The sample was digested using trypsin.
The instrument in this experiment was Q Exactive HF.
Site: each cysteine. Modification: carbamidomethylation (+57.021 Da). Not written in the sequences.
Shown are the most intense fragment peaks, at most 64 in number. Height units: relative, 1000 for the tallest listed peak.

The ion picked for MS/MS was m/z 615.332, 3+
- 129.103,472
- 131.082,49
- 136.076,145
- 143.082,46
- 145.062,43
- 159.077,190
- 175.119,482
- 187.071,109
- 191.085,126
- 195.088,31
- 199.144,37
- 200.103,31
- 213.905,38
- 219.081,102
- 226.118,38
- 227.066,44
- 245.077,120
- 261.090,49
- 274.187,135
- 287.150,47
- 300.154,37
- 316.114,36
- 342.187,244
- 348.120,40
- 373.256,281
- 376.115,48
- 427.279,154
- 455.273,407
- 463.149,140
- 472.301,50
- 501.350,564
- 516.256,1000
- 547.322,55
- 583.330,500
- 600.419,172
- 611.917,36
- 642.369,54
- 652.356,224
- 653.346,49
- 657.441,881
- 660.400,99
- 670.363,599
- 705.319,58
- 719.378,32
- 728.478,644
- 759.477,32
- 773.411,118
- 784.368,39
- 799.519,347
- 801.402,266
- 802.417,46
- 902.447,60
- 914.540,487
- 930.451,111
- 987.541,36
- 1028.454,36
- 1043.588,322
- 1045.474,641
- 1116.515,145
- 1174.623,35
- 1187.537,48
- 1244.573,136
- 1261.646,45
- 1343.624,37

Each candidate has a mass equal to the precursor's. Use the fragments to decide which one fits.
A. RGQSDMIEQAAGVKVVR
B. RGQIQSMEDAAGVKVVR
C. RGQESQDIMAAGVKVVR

Select B (RGQIQSMEDAAGVKVVR). b and y ions matched in the spectrum: 14 for A, 23 for B and 14 for C.

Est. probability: 99%
Peaks accounted for: 143.082: internal AA; 159.077: internal DA-CO; 175.119: y1; 187.071: internal DA; 191.085: internal SM-CO; 199.144: internal VV; 200.103: internal AAG; 219.081: internal SM; 227.066: internal ED-H2O; 245.077: internal ED; 261.090: internal ME; 274.187: y2; 316.114: internal EDA; 342.187: b3; 348.120: internal SME; 373.256: y3; 376.115: internal MED; 427.279: a4; 455.273: b4; 463.149: internal SMED; 501.350: y4; 583.330: b5; 600.419: y5; 642.369: a6; 652.356: b6-H2O; 657.441: y6; 670.363: b6; 728.478: y7; 773.411: a7; 784.368: b7-NH3; 799.519: y8; 801.402: b7; 902.447: a8; 914.540: y9; 930.451: b8; 1028.454: b9-NH3; 1043.588: y10; 1045.474: b9; 1116.515: b10; 1174.623: y11; 1187.537: b11; 1244.573: b12; 1261.646: y12; 1343.624: b13